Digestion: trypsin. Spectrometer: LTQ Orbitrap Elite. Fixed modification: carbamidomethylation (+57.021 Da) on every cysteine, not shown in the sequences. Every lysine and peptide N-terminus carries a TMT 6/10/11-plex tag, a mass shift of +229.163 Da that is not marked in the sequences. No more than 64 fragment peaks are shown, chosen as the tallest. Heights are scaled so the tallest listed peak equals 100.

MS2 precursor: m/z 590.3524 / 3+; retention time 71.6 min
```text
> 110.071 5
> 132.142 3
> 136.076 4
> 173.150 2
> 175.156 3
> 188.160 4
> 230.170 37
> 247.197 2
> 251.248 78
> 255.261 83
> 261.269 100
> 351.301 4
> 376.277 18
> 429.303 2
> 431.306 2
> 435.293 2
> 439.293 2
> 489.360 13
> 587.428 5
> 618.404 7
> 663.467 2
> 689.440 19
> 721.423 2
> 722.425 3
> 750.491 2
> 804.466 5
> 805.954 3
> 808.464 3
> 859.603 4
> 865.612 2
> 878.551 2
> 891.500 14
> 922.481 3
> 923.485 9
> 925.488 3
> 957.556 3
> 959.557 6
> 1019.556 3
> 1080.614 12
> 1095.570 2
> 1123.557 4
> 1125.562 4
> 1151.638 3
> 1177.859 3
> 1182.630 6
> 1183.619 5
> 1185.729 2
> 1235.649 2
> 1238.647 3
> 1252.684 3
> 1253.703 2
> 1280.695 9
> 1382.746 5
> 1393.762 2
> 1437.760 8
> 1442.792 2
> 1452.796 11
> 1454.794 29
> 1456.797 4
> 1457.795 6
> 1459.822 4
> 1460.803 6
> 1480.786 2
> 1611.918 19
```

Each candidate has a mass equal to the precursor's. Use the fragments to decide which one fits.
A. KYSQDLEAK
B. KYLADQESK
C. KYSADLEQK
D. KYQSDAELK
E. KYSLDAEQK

Answer D: KYQSDAELK.

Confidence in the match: 0.99
Fragment assignments:
  376.277 y(1) +K
  489.360 y(2) +L
  618.404 y(3) +E
  689.440 y(4) +A
  804.466 y(5) +D
  891.500 y(6) +S
  1019.556 y(7) +Q
  1182.630 y(8) +Y
  587.428 b(1) +K
  750.491 b(2) +Y
  878.551 b(3) +Q
  1080.614 b(5) +SD
  1151.638 b(6) +A
  1280.695 b(7) +E
  1393.762 b(8) +L
  136.076 Y immonium
  230.170 whole tag